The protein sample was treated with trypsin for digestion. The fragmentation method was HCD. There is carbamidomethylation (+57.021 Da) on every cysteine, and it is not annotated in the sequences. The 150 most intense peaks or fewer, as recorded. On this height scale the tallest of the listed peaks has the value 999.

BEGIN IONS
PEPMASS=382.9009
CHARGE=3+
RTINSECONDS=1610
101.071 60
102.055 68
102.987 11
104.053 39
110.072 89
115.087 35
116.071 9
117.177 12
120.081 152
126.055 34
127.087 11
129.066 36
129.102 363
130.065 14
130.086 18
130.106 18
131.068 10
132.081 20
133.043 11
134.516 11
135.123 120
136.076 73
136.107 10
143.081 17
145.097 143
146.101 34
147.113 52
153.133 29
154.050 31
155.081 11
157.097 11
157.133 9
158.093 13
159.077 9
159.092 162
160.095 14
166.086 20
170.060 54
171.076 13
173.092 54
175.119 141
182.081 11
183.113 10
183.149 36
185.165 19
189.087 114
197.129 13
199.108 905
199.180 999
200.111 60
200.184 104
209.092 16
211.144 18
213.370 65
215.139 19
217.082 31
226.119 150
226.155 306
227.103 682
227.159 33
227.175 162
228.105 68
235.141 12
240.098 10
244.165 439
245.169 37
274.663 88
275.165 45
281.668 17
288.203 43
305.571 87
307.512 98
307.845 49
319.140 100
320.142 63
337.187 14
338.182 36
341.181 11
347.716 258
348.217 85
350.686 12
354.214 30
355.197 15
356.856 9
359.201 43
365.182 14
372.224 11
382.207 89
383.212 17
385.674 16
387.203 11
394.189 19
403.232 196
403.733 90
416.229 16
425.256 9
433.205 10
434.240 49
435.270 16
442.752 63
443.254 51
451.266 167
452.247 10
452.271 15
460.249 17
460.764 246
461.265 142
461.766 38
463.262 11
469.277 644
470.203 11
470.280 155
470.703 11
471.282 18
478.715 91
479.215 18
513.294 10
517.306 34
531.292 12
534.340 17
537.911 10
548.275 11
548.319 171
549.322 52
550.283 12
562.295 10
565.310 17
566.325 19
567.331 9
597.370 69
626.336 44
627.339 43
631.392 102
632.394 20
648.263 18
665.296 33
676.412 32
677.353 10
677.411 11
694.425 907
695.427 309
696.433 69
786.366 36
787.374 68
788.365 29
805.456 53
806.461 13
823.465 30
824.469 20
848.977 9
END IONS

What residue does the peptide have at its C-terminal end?
K = lysine.

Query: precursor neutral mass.
Multiplying (m/z − 1.00728) by 3 gives a neutral mass of 1145.681 Da.

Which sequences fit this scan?
  LLPEPKPQPK (0.99)

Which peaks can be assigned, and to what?
  147.113 y1+
  244.165 y2+
  372.224 y3+
  469.277 y4+
  235.141 y4++
  597.370 y5+
  694.425 y6+
  347.716 y6++
  823.465 y7+
  460.764 y8++
  307.512 y8+++
  517.306 y9++
  227.175 b2+
  129.102 y1-H2O+
  130.086 y1-NH3+
  226.155 y2-H2O+
  354.214 y3-H2O+
  355.197 y3-NH3+
  451.266 y4-H2O+
  452.247 y4-NH3+
  805.456 y7-H2O+
  403.232 y7-H2O++
  199.180 a2+
  183.149 LP-CO internal
  199.108 PE-CO internal
  209.092 PE-H2O internal
  211.144 LP internal
  226.119 PQ internal
  227.103 PE internal
  548.319 PKPQP internal
  101.071 imm. Q
  102.055 imm. E
  130.106 y1-H2O+ isotope
  200.111 PE-CO internal isotope
  200.184 a2+ isotope
  227.159 y2-H2O+ isotope
  228.105 PE internal isotope
  245.169 y2+ isotope
  307.845 y8+++ isotope
  348.217 y6++ isotope
  403.733 y7-H2O++ isotope
  452.271 y4-H2O+ isotope
  461.265 y8++ isotope
  461.766 y8++ 2nd isotope
  470.280 y4+ isotope
  471.282 y4+ 2nd isotope
  549.322 PKPQP internal isotope
  695.427 y6+ isotope
  696.433 y6+ 2nd isotope
  806.461 y7-H2O+ isotope
  824.469 y7+ isotope